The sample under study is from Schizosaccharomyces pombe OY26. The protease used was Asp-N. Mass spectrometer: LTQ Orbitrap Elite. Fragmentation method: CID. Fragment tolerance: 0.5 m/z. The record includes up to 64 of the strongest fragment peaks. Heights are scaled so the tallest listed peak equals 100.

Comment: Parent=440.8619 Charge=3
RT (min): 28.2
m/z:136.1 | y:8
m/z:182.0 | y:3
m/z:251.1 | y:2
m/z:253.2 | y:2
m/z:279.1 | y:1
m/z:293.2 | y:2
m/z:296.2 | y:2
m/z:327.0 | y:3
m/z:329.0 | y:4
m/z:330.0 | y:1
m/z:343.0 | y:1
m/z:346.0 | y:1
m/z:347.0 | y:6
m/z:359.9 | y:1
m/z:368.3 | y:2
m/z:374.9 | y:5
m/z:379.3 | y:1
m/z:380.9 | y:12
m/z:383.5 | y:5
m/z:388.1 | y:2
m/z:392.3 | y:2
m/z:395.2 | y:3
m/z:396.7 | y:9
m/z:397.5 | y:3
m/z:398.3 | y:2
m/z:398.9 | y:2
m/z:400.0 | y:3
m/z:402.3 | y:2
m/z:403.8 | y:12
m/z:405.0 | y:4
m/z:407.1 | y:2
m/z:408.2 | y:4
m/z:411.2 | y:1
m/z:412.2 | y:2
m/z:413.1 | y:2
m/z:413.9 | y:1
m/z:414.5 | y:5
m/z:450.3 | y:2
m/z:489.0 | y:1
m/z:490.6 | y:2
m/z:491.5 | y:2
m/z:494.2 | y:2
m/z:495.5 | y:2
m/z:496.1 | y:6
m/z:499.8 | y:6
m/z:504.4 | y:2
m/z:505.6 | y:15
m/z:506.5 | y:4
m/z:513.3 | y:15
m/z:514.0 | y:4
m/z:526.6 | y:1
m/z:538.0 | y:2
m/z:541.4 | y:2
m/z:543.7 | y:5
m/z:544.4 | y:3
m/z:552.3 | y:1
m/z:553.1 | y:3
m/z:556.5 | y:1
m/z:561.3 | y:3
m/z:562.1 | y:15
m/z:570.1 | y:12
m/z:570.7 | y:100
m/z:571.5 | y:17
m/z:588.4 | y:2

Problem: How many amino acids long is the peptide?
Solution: Peptide length = 11 residues.

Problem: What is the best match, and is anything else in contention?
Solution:
1) DHPHTHTAQNY [firm]

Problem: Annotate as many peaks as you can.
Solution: 570.7 = b10 2+, 513.3 = b9 2+, 380.9 = b10 3+, 396.7 = y10-H2O 3+, 136.1 = imm. Y, 182.0 = y1, 588.4 = b5, 253.2 = b2

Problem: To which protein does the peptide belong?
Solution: Zinc homeostasis factor 1 (zhf1, O13918), residues 139 to 149.

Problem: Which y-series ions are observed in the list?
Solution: y1.

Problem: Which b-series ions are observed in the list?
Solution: b2, b5, b9 and b10.